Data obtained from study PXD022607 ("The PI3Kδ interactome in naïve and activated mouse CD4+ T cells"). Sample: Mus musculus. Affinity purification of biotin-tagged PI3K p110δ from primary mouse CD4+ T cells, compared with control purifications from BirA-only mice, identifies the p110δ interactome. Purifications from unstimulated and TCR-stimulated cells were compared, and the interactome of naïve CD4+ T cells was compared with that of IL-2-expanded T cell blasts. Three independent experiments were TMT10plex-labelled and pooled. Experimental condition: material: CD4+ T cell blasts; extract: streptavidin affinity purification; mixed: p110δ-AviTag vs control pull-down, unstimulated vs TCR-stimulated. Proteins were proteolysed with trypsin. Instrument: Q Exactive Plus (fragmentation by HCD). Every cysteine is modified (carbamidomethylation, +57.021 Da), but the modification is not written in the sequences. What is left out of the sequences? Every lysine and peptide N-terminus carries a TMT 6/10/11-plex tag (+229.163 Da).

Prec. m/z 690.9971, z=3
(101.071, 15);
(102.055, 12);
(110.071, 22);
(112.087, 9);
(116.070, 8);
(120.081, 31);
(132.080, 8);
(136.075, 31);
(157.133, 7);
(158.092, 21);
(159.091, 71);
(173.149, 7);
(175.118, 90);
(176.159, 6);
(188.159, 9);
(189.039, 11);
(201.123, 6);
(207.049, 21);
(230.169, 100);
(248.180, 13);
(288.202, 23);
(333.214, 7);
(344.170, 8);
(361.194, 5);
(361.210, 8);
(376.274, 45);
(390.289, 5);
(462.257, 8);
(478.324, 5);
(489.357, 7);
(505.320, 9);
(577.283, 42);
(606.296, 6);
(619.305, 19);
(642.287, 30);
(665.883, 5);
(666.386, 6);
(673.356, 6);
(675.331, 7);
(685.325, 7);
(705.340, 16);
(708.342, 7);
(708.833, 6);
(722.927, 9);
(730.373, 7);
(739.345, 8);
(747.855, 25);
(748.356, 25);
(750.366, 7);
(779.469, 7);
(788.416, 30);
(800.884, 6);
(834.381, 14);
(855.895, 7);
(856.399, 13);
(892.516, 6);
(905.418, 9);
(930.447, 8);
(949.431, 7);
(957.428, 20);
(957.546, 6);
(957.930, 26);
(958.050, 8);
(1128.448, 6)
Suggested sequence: MTDQEAIQDLWQWR with a sodium ion in place of a proton (+21.982 Da) (unlocalised) (fairly confident, 90%)
Source protein: Nucleophosmin (Npm1, Q61937) | Residues: 276-289 | Taxon: Mus musculus | Measured neutral mass: 2069.969 Da
Explained peaks: [(175.118, "y1 +R"), (361.194, "y2 +W"), (675.331, "y4 +WQ"), (788.416, "y5 +L"), (619.305, "y9++"), (747.855, "y11++ +QE"), (855.895, "y13++ +TD"), (361.210, "b1 +M"), (462.257, "b2 +T"), (577.283, "b3 +D"), (705.340, "b4 +Q"), (834.381, "b5 +E"), (905.418, "b6 +A"), (158.092, "y1-NH3"), (344.170, "y2-NH3"), (739.345, "y11-NH3++"), (333.214, "a1"), (685.325, "parent-NH3+++"), (101.071, "immonium Q"), (102.055, "immonium E"), (112.087, "immonium R-NH3"), (159.091, "immonium W"), (230.169, "whole tag"), (748.356, "y11++ iso1"), (856.399, "y13++ iso1")]